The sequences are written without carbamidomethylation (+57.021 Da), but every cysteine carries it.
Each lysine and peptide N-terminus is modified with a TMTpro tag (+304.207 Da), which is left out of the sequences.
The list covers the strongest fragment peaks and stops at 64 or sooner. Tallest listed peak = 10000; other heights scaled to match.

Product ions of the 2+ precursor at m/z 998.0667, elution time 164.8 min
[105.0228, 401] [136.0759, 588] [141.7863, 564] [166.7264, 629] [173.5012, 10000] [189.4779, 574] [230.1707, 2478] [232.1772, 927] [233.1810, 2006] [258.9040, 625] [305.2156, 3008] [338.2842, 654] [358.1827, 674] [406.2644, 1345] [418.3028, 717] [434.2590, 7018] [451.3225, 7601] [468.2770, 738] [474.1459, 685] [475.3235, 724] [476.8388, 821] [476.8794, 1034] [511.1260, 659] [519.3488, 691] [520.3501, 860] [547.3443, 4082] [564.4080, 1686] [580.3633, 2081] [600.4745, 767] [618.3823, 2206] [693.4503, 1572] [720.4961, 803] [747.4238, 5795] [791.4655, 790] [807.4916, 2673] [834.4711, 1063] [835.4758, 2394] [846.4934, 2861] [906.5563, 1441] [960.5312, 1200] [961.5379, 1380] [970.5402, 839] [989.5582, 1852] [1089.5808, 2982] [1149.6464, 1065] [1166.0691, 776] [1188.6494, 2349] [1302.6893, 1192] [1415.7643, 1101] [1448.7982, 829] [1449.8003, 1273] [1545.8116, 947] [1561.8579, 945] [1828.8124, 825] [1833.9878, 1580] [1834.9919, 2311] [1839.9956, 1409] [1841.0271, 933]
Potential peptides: {"EIAEVNEVNLEK": "99%"}
Modifications: only the fixed ones; Chemical formula: C75[13C]14H149N17[15N]4O29; Mass error: +0.4 ppm; Cleavages seen: 11 of 11; Source protein: Kinetochore-associated protein 1 (Kntc1, Q8C3Y4); Stretches of unproven order: none
Peak annotations: [(451.3225, "y(1)"), (580.3633, "y(2)"), (693.4503, "y(3)"), (807.4916, "y(4)"), (906.5563, "y(5)"), (1149.6464, "y(7)"), (1448.7982, "y(10)"), (434.2590, "b(1)"), (547.3443, "b(2)"), (618.3823, "b(3)"), (747.4238, "b(4)"), (846.4934, "b(5)"), (960.5312, "b(6)"), (1089.5808, "b(7)"), (1188.6494, "b(8)"), (1302.6893, "b(9)"), (1415.7643, "b(10)"), (406.2644, "a(1)"), (519.3488, "a(2)"), (989.5582, "prec-17(2+)"), (305.2156, "whole tag"), (961.5379, "b(6) 13C"), (1449.8003, "y(10) 13C")]

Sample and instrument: Sample source (organism): Mus musculus. Digested with trypsin. Note that the data were acquired on Orbitrap Fusion with HCD fragmentation.